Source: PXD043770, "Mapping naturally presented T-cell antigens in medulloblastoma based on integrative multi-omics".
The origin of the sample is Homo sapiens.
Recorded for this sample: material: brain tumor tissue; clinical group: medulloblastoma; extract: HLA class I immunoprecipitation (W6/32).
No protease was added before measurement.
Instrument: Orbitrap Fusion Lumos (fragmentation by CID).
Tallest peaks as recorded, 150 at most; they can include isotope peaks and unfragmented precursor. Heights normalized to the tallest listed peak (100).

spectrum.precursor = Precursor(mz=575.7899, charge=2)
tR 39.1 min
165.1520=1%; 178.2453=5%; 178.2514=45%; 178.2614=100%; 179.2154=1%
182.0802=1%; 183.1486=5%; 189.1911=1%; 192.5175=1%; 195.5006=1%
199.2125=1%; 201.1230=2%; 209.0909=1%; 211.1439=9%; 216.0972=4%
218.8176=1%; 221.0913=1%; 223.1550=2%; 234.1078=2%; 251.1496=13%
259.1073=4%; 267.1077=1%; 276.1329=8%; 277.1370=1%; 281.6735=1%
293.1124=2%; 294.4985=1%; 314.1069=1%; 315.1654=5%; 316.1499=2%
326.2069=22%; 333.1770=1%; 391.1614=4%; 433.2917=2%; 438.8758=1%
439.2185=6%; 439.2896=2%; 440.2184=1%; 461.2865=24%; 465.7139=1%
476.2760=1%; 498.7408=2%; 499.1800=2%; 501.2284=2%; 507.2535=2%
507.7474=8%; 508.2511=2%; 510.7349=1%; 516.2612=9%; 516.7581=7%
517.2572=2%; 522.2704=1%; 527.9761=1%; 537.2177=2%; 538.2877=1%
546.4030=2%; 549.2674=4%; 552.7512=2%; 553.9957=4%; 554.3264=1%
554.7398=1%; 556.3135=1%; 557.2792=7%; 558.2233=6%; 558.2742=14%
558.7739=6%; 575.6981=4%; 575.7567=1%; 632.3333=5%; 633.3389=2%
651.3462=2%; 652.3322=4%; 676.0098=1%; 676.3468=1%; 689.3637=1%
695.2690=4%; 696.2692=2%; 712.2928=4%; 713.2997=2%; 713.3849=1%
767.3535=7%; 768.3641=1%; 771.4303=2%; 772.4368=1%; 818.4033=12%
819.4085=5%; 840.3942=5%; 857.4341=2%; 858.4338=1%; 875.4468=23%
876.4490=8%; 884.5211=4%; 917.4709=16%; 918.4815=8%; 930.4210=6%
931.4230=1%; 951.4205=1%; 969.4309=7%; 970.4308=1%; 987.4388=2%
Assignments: y2-H2O at 216.0972, y2 at 234.1078, b2-NH3 at 259.1073, b2 at 276.1329, b2 isotope at 277.1370, y3-H2O at 315.1654, y3-NH3 at 316.1499, y3 at 333.1770, b3 at 391.1614, y5-H2O at 501.2284, b9-H2O^2+ at 507.2535, b9-NH3^2+ at 507.7474, b9-NH3^2+ isotope at 508.2511, b9^2+ at 516.2612, b9^2+ isotope at 516.7581, b9^2+ 2nd isotope at 517.2572, b5 at 632.3333, b5 isotope at 633.3389, b6 at 689.3637, b7 at 818.4033, b7 isotope at 819.4085, y8-H2O at 857.4341, y8-H2O isotope at 858.4338, y8 at 875.4468, y8 isotope at 876.4490, b8 at 917.4709, b8 isotope at 918.4815
Sequence: FQDKLGEVNT
Certainty: 99%
Next best: none in contention
Theoretical neutral mass: 1149.5666 Da | Explained intensity: 28% | Protein: Apolipoprotein A-IV (APOA4, P06727) | Residues: 62-71 | Neutral mass: 1149.565 Da | Order taken from the database: F1-Q2, K4-L5